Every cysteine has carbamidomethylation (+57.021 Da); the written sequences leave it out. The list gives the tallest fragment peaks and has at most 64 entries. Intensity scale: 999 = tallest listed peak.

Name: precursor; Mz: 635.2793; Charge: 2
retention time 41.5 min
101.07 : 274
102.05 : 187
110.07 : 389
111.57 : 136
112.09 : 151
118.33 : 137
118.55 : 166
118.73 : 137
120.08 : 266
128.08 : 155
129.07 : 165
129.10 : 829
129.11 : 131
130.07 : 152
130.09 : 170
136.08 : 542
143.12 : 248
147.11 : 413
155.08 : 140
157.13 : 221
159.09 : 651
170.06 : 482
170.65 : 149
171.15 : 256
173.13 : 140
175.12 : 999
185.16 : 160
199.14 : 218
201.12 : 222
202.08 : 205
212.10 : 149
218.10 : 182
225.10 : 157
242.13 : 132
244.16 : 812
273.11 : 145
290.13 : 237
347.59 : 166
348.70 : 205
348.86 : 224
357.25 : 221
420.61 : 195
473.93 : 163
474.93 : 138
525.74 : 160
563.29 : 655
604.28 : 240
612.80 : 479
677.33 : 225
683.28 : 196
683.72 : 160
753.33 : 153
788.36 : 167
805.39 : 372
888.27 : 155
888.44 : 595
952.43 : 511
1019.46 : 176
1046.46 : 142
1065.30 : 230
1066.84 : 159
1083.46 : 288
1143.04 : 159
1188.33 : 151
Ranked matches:
* WMM(ox)QNPQYR, 99%
Modifications: oxidation on M3 | Elemental formula: C55H80N16O15S2 | Monoisotopic mass: 1268.5430 Da | Mass error: +0.8 ppm | Intensity explained: 31% | Bond coverage: 6 of 8 | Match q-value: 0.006 | Order taken from the database: P6-Y8
Peaks accounted for:
ion	m/z
Imm-Q	101.07
Imm-R-NH3	112.09
Imm-Y	136.08
Imm-W	159.09
y1	175.12
a2	290.13
y4	563.29
y5	677.33
y6-NH3	788.36
y6	805.39
y7	952.43
y8-CH4SO	1019.46
y8	1083.46

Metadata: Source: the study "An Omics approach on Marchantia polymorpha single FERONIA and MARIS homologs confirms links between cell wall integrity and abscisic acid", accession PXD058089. The material is from Marchantia polymorpha. The sample: run type: fraction series; material: thallus with rhizoids; pooled conditions: Tak-1, Tak-2, Mpfer-1, Mpmri-1; extract: strong cation exchange fractionation; fraction: SCX fraction 7. Proteins were subjected to digestion with trypsin. Fragment spectra were generated by HCD and measured on Q Exactive Plus.